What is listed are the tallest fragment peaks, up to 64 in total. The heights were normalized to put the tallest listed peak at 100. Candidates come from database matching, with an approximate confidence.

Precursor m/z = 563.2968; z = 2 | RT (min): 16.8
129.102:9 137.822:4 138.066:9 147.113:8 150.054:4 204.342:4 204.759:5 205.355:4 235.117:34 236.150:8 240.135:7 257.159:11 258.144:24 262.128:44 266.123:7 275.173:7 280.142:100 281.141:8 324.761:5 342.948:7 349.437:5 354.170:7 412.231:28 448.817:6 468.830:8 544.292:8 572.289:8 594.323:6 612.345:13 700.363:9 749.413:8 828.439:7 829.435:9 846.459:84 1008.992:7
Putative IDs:
1. AAHPHSLHQK | 99%
Theoretical neutral mass: 1124.5839 Da | Error: -4.3 ppm | Bonds covered: 6 of 9 | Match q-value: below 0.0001 | Source protein: Golgi-associated PDZ and coiled-coil motif-containing protein (Gopc, A0A8I5ZTW6) | Position in protein: 451-460 | Neutral mass: 1124.579 Da | Stretches of unproven order: A1-H3, S6-L7
Peak identities: b3+ = 280.14 | y7+ = 846.46 | b3-H2O+ = 262.13 | int. HP = 235.12 | y3+ = 412.23 | y2-NH3+ = 258.14 | y5+ = 612.35 | y2-H2O+ = 257.16 | y1-H2O+ = 129.10 | y7-NH3+ = 829.44 | y6+ = 749.41 | y1+ = 147.11 | y2+ = 275.17 | y7-H2O+ = 828.44 | int. HQ = 266.12

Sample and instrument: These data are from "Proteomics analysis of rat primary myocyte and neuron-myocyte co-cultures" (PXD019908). Source species: Rattus norvegicus. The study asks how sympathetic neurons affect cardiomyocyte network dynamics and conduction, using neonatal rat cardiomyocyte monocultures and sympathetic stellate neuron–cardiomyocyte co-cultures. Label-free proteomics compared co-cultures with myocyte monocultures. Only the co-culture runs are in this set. Cleaved with trypsin. Note that the instrument was Q Exactive.